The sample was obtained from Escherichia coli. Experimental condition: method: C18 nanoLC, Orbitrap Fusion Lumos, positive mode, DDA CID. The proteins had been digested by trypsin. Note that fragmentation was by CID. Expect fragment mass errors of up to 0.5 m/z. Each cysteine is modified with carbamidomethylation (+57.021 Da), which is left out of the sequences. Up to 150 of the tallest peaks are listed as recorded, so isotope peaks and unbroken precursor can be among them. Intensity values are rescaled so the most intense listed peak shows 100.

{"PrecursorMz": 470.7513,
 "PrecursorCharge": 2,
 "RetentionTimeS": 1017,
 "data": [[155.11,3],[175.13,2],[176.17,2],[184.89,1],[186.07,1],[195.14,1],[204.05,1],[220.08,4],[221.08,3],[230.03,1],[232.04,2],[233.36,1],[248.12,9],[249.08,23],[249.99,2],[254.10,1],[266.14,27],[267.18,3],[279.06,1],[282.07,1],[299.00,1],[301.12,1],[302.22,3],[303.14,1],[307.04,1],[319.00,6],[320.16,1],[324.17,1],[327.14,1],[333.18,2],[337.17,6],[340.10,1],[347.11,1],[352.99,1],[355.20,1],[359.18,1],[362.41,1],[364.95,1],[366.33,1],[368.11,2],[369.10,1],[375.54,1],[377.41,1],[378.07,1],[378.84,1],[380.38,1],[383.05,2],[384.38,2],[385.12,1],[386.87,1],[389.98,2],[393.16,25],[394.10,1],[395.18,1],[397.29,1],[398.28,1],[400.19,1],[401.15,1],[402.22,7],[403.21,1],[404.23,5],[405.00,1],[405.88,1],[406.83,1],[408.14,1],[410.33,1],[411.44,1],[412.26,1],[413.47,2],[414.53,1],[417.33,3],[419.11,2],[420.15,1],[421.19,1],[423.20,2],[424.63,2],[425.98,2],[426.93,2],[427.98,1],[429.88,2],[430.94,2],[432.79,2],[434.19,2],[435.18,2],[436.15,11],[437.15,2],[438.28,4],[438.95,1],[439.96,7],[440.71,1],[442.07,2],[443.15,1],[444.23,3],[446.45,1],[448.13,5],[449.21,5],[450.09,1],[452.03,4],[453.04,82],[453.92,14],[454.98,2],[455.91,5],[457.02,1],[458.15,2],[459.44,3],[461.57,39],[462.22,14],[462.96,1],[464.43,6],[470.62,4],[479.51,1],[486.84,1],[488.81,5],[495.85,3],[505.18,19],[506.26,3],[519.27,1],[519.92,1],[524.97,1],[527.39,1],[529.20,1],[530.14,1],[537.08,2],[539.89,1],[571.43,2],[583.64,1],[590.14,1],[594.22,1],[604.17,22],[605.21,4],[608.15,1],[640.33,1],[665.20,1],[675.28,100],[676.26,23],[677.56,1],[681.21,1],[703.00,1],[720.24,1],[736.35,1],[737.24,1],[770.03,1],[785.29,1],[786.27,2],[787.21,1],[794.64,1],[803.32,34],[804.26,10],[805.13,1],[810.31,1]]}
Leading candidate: HQAVTATGR
Certainty: 0.99
Chemical formula: C38H65N15O13 | Calculated monoisotopic mass: 939.4886 Da | Mass error: -0.6 ppm | Share of listed intensity explained: 55% | Cleavages seen: 5 of 8 | From protein: DNA polymerase I (polA, P00582) | Position in protein: 660-668 | Neutral mass: 939.488 Da | Order taken from the database: A6-R9
Peak identities: [(248.12, "b2-H2O"), (249.08, "b2-NH3"), (266.14, "b2"), (319.00, "b3-H2O"), (337.17, "b3"), (393.16, "y8-H2O++"), (402.22, "y8++"), (404.23, "y4"), (436.15, "b4"), (437.15, "b4 isotope"), (461.57, "prec-H2O++"), (505.18, "y5"), (506.26, "y5 isotope"), (604.17, "y6"), (605.21, "y6 isotope"), (675.28, "y7"), (676.26, "y7 isotope"), (786.27, "y8-NH3"), (787.21, "y8-NH3 isotope"), (803.32, "y8"), (804.26, "y8 isotope")]